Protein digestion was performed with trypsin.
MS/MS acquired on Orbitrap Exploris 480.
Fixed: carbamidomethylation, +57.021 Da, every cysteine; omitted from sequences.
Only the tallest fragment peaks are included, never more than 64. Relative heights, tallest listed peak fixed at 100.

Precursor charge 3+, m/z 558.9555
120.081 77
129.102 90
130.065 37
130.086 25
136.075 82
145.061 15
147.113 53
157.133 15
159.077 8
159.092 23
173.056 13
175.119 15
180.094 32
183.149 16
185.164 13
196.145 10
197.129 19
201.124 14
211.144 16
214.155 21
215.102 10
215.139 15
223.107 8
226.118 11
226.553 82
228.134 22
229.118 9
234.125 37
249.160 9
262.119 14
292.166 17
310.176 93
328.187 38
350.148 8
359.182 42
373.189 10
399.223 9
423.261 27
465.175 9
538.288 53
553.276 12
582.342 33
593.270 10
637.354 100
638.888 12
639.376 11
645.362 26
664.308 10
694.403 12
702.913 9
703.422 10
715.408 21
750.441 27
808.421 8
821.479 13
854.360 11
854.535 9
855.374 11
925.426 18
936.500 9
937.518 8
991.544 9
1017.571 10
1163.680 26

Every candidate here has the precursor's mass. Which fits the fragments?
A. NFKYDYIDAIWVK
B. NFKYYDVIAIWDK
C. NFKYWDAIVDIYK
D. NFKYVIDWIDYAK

C
b and y ions matched: 3 for A, 3 for B, 11 for C and 3 for D.

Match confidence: 0.99
What each peak is: {"637.35": "y_5", "310.18": "y_2", "129.10": "y_1-18", "136.08": "imm(Y)", "120.08": "imm(F)", "147.11": "y_1", "538.29": "y_4", "328.19": "internal-IVD", "234.13": "a_2", "423.26": "y_3", "750.44": "y_6", "130.09": "y_1-17", "159.09": "imm(W)", "925.43": "b_7", "292.17": "y_2-18", "201.12": "internal-DI-28", "262.12": "b_2", "821.48": "y_7", "553.28": "b_4", "593.27": "internal-KYWD", "215.10": "internal-VD", "373.19": "b_3-17", "465.18": "internal-YWD", "229.12": "internal-DI", "936.50": "y_8", "399.22": "internal-DAIV", "350.15": "internal-YW"}